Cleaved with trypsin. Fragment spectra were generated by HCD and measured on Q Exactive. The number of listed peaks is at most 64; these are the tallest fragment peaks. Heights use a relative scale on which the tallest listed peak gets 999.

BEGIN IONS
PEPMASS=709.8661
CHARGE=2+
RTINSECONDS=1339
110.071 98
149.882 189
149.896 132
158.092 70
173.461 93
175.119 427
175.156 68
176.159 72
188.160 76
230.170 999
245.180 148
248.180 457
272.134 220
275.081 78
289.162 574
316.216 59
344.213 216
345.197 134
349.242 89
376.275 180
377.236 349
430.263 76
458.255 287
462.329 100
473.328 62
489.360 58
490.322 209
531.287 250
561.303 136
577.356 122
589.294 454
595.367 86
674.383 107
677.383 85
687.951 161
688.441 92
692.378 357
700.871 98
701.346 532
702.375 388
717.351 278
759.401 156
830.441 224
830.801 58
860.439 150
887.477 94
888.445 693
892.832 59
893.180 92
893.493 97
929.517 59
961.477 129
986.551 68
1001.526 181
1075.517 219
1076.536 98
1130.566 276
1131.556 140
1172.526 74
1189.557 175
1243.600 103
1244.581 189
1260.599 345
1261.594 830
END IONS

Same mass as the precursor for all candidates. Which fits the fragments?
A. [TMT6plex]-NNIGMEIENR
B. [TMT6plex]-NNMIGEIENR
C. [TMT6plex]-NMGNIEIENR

Option B, [TMT6plex]-NNMIGEIENR. Matched ions (b and y): 11 for A, 15 for B and 9 for C.

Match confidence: very high
Peak labels: 175.12 y1 | 289.16 y2 | 531.29 y4 | 717.35 y6 | 830.44 y7 | 961.48 y8 | 1075.52 y9 | 344.21 b1 | 458.26 b2 | 589.29 b3 | 702.38 b4 | 759.40 b5 | 888.45 b6 | 1001.53 b7 | 1130.57 b8 | 158.09 y1-NH3 | 272.13 y2-NH3 | 316.22 a1 | 430.26 a2 | 561.30 a3 | 674.38 a4 | 701.35 precursor-NH3^2 | 230.17 cleaved tag